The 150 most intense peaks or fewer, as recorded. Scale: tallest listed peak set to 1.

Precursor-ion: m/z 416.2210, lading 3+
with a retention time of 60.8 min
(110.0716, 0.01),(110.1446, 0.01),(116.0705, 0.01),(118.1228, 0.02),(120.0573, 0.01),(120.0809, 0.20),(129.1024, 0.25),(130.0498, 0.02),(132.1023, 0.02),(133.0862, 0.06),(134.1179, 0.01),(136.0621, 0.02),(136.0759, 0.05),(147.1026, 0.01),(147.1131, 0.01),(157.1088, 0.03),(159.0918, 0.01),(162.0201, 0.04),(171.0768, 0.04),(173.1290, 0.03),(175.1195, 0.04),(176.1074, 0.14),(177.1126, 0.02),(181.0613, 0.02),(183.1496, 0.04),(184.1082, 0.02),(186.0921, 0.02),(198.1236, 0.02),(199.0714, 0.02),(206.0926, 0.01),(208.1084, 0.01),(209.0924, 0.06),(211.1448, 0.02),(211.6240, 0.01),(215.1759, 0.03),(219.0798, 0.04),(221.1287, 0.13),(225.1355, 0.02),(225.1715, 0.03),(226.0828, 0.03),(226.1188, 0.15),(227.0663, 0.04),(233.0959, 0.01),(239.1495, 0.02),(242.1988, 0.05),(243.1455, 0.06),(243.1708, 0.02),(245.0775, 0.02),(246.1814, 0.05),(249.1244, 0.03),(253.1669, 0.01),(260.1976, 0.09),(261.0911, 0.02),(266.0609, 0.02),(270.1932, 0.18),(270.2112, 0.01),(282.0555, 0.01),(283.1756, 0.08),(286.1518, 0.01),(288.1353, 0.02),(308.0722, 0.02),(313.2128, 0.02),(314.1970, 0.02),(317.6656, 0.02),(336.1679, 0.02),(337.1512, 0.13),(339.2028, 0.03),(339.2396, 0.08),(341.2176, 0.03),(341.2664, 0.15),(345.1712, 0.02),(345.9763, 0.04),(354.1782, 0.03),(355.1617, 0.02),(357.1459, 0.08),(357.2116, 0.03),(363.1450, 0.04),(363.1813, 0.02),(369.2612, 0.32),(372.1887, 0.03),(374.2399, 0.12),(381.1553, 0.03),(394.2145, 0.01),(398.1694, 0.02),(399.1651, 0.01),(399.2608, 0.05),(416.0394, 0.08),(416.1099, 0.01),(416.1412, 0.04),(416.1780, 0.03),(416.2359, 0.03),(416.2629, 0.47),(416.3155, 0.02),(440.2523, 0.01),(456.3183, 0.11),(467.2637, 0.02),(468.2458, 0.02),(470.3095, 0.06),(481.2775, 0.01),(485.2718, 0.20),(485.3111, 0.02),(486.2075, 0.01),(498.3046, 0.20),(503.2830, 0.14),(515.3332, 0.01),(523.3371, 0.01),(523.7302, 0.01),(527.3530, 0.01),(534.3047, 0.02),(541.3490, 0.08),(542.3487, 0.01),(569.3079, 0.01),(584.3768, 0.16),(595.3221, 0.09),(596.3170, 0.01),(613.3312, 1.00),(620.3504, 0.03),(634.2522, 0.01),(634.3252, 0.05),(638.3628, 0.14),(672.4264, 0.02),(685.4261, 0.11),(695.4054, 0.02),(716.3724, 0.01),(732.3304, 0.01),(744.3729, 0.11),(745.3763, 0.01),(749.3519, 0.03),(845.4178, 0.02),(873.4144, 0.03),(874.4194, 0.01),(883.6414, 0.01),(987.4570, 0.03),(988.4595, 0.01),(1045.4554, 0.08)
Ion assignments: {"132.1023": "y1 +I", "260.1976": "y2 +K", "374.2399": "y3 +N", "503.2830": "y4 +E", "634.3252": "y5 +M", "317.6656": "y5++", "749.3519": "y6 +D", "270.1932": "b2 +RL", "369.2612": "b3 +V", "498.3046": "b4 +E", "613.3312": "b5 +D", "744.3729": "b6 +M", "873.4144": "b7 +E", "987.4570": "b8 +N", "243.1708": "y2-NH3", "357.2116": "y3-NH3", "485.2718": "y4-H2O", "732.3304": "y6-NH3", "253.1669": "b2-NH3", "481.2775": "b4-NH3", "595.3221": "b5-H2O", "242.1988": "a2", "341.2664": "a3", "470.3095": "a4", "716.3724": "a6", "845.4178": "a7", "227.0663": "int. ED-H2O", "233.0959": "int. ME-CO", "243.1455": "int. NK", "245.0775": "int. ED", "261.0911": "int. ME", "354.1782": "int. ENK-H2O", "372.1887": "int. ENK", "745.3763": "b6 isotope", "874.4194": "b7 isotope", "988.4595": "b8 isotope"}
Best hit: RLVEDMENKI [very high, 99%]
Chemical formula: C52H91N15O18S
Calculated mass: 1245.6387 Da
Matched intensity: 43%
Bond coverage: 8 of 9
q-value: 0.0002
Species: Homo sapiens
Precursor neutral mass: 1245.641 Da
Probable second peptide in the scan: FTGAPLKV, 2+, precursor 416.75. Ions: y2 246.1814, b2 249.1244, y4 456.3183, y5 527.3530, y6 584.3768, y7 685.4261

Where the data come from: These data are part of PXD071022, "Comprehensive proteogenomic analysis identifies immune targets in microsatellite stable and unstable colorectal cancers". This sample is of Homo sapiens origin. Experimental condition: material: primary tumor tissue (colon); clinical group: gastrointestinal stromal tumor; extract: HLA class I peptides (W6/32 immunoprecipitation). The peptides were analyzed without enzymatic digestion. The data come from Orbitrap Ascend.